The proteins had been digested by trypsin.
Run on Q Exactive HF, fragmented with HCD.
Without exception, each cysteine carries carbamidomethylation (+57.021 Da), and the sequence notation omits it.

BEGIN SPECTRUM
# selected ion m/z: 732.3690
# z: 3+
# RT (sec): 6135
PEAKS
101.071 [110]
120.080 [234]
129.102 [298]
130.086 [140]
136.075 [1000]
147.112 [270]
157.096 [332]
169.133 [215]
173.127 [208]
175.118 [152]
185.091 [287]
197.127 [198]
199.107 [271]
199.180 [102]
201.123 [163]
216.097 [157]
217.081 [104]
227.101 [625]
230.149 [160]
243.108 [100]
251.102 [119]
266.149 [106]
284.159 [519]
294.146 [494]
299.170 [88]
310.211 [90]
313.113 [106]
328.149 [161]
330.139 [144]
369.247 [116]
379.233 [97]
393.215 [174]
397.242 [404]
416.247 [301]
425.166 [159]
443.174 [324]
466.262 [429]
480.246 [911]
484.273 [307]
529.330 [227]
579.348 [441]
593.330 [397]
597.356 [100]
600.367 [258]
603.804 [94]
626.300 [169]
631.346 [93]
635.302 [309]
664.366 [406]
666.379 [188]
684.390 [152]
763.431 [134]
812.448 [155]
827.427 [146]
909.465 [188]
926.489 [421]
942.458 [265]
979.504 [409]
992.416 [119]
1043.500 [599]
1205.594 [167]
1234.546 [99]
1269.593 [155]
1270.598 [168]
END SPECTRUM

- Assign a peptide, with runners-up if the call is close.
  SPVLSISQNPETDYAISVM(+15.99)K
Match confidence: very high

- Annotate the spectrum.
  {"147.112": "y1", "294.146": "y2", "393.215": "y3", "480.246": "y4", "593.330": "y5", "664.366": "y6", "827.427": "y7", "942.458": "y8", "1043.500": "y9", "1269.593": "y11", "635.302": "y11(2+)", "185.091": "b2", "284.159": "b3", "397.242": "b4", "484.273": "b5", "597.356": "b6", "684.390": "b7", "812.448": "b8", "926.489": "b9", "129.102": "y1-H2O", "130.086": "y1-NH3", "230.149": "y2-CH4SO", "416.247": "y4-CH4SO", "529.330": "y5-CH4SO", "600.367": "y6-CH4SO", "763.431": "y7-CH4SO", "979.504": "y9-CH4SO", "1205.594": "y11-CH4SO", "626.300": "y11-H2O(2+)", "266.149": "b3-H2O", "379.233": "b4-H2O", "466.262": "b5-H2O", "579.348": "b6-H2O", "666.379": "b7-H2O", "909.465": "b9-NH3", "157.096": "a2", "369.247": "a4", "169.133": "internal-PV-CO", "173.127": "internal-LS-CO", "197.127": "internal-PV", "199.107": "internal-PE-CO", "201.123": "internal-LS", "216.097": "internal-SQ", "217.081": "internal-TD", "227.101": "internal-PE", "243.108": "internal-QN", "310.211": "internal-PVL", "328.149": "internal-PET", "330.139": "internal-SQN", "443.174": "internal-PETD", "101.071": "immonium Q", "136.075": "immonium Y", "1270.598": "y11 isotope"}

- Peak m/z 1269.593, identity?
  The ion y11 gives the peak at m/z 1269.593; it corresponds to the last 11 residues (PETDYAISVMK), charge 1+.